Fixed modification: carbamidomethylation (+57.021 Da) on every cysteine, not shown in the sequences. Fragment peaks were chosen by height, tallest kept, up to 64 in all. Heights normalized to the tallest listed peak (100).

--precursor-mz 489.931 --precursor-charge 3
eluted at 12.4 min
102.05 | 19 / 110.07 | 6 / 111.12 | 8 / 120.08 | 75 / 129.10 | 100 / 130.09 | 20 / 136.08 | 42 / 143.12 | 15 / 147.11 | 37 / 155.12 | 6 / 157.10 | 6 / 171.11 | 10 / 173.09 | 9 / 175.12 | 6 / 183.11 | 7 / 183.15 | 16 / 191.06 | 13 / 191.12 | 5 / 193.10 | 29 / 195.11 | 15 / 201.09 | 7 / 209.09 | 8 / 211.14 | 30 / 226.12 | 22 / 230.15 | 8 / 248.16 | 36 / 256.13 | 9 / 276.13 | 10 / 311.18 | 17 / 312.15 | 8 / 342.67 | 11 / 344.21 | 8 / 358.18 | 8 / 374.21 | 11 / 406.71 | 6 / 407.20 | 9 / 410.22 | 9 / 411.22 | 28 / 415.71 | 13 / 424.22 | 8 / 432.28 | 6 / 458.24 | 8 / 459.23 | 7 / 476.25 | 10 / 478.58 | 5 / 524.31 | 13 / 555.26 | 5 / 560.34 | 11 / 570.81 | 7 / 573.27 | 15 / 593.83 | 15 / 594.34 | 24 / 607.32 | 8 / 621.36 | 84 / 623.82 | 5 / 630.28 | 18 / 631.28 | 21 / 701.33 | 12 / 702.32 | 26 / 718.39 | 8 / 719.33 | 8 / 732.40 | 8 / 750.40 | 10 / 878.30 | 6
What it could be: {"KAEFNKEPLYTK": "secure, 99%"}
Mods: none
Chemical formula: C68H106N16O20
Share of listed intensity explained: 62%
Neutral mass: 1466.771 Da
Order not shown by the fragments: K1-F4, N5-K6
Assigned peaks: 102.05 -> Imm-E | 120.08 -> Imm-F | 129.10 -> y1-18 | 130.09 -> y1-17 | 136.08 -> Imm-Y | 147.11 -> y1 | 173.09 -> internal-AE-28 | 183.11 -> b2-17 | 183.15 -> internal-PL-28 | 201.09 -> internal-AE | 211.14 -> internal-PL | 230.15 -> y2-18 | 248.16 -> y2 | 311.18 -> y5^2+ | 312.15 -> b3-17 | 374.21 -> internal-PLY | 411.22 -> y3 | 415.71 -> b7-17^2+ | 424.22 -> b7^2+ | 458.24 -> b4-18 | 459.23 -> b4-17 | 476.25 -> b4 | 524.31 -> y4 | 573.27 -> b5-17 | 621.36 -> y5 | 718.39 -> b6 | 732.40 -> y6-18 | 750.40 -> y6

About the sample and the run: The sample: organism: Arabidopsis thaliana; strain: Columbia; material: native 2D gel piece of submerged culture medium; genotype: wild type; medium: B5 liquid medium with 1% sucrose; extract: in-gel Lys-C/trypsin digest; in-gel activity: negative control spot. Protein digestion was performed with trypsin. Fragmentation was carried out by HCD, with Q Exactive as the instrument.